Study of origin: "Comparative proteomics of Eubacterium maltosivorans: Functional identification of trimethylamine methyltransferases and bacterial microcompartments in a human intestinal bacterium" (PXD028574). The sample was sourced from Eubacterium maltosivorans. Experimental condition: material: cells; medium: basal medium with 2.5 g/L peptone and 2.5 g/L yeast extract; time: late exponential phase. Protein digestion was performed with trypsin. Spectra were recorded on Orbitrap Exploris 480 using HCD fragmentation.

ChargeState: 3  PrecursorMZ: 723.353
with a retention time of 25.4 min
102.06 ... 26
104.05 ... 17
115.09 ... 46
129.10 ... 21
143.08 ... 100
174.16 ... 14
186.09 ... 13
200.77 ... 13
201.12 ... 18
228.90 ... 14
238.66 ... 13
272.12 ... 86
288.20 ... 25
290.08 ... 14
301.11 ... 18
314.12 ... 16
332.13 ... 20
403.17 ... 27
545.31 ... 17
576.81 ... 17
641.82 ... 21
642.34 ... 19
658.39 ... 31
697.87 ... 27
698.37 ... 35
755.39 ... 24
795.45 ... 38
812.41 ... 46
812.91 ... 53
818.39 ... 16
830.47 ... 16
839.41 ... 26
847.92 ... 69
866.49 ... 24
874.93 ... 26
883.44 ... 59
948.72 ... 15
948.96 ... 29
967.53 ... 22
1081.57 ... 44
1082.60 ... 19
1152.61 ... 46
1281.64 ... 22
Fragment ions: imm. E at 102.06, imm. M at 104.05, a2 at 115.09, b2 at 143.08, internal-AN at 186.09, b3 at 272.12, y2 at 288.20, internal-AND at 301.11, internal-AEM-H2O at 314.12, internal-AEM at 332.13, b4 at 403.17, y4 at 545.31, y10^2+ at 576.81, y5 at 658.39, y12^2+ at 697.87, y13^2+ at 755.39, y6 at 795.45, y14^2+ at 812.41, y14^2+ 13C at 812.91, y15-NH3^2+ at 839.41, y15^2+ at 847.92, y7 at 866.49, y16-NH3^2+ at 874.93, y16^2+ at 883.44, y17^2+ at 948.96, y8 at 967.53, y9 at 1081.57, y10 at 1152.61, y11 at 1281.64
Call: AAEMAANDLEANTAHLQELR
Assignment confidence: 0.99
Backbone bonds with an ion: 16 of 19 | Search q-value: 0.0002